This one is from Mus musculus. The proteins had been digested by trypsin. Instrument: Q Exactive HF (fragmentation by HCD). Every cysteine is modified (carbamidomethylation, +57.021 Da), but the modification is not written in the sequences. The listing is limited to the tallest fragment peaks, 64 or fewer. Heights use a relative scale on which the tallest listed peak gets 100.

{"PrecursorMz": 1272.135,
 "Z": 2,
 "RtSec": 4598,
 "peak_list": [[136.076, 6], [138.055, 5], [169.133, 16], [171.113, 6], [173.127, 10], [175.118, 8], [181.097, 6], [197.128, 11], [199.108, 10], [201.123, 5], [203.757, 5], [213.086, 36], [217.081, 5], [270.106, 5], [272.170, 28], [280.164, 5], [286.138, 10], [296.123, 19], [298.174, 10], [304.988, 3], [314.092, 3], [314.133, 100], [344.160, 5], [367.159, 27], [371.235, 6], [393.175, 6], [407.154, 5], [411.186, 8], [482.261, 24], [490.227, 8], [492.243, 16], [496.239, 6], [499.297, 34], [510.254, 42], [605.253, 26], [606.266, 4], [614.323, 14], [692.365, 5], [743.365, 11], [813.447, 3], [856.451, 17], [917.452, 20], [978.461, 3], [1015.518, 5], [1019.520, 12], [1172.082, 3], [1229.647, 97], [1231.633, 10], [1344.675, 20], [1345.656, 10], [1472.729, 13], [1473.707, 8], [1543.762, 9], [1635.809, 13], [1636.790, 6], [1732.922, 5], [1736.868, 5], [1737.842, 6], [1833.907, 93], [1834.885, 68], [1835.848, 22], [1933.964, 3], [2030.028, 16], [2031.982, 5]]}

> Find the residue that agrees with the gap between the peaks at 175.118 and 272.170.
The gap comes to 97.052. The residue that fits is proline (P), residue mass 97.053.

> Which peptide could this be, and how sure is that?
SIPDTPVPTYQDPLYLEDQVPR
Probability: 99%

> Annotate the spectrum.
internal-PDT 314.133 | y10 1229.647 | y15 1833.907 | internal-PDTPV 510.254 | internal-PD 213.086 | y4 499.297 | y2 272.170 | internal-PTYQD 605.253 | y11 1344.675 | y15 2+ 917.452 | internal-PDT-H2O 296.123 | y7 856.451 | y17 2030.028 | internal-PV-CO 169.133 | y5 614.323 | y12 1472.729 | y13 1635.809 | y8 1019.520 | internal-PV 197.128 | y6 743.365 | internal-TP 199.108 | a2 173.127 | b3 298.174 | internal-PTYQ 490.227 | internal-PDTP 411.186 | y1 175.118 | b5-H2O 496.239 | internal-TP-CO 171.113 | internal-TP-H2O 181.097 | y3 371.235 | internal-TYQ 393.175 | Y immonium 136.076 | b2 201.123 | b3-H2O 280.164 | internal-DT 217.081 | internal-YQD 407.154 | y17 2+ 1015.518 | b7-H2O 692.365 | y14 1736.868 | y20 2+ 1172.082

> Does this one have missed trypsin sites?
No.